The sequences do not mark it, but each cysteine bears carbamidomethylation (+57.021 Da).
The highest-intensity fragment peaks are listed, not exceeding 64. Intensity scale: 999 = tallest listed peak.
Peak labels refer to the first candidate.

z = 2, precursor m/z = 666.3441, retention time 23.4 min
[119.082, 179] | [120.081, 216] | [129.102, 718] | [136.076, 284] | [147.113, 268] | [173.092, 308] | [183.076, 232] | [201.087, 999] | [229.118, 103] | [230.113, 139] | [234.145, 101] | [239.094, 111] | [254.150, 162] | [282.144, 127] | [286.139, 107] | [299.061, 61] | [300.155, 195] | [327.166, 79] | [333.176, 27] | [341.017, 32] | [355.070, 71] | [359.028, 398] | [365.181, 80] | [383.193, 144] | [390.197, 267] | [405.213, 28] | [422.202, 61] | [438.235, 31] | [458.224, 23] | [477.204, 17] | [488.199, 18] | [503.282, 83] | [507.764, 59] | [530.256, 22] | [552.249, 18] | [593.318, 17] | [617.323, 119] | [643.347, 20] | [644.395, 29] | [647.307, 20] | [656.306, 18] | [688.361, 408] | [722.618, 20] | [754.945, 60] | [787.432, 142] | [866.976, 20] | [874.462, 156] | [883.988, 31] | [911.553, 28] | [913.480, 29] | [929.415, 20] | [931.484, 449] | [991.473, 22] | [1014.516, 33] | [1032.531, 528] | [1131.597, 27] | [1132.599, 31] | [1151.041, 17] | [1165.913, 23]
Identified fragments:
147.113: y1 +K
333.176: y3 +GE
390.197: y4 +G
503.282: y5 +I
617.323: y6 +N
688.361: y7 +A
787.432: y8 +V
874.462: y9 +S
931.484: y10 +G
1032.531: y11 +T
1131.597: y12 +V
201.087: b2 +EA
300.155: b3 +V
458.224: b5 +TG
129.102: y1-H2O
913.480: y10-H2O
1014.516: y11-H2O
507.764: y11-H2O²⁺
183.076: b2-H2O
282.144: b3-H2O
383.193: b4-H2O
173.092: a2
1132.599: y12 M+1
Interpretation: EAVTGSVANIGGEK (99%)
Formula: C55H94N16O22
Calculated monoisotopic mass: 1330.6729 Da
Mass error: +0.6 ppm
Cleavages seen: 11 of 13
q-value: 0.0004

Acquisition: The protease here was trypsin. Data acquired on Q Exactive HF.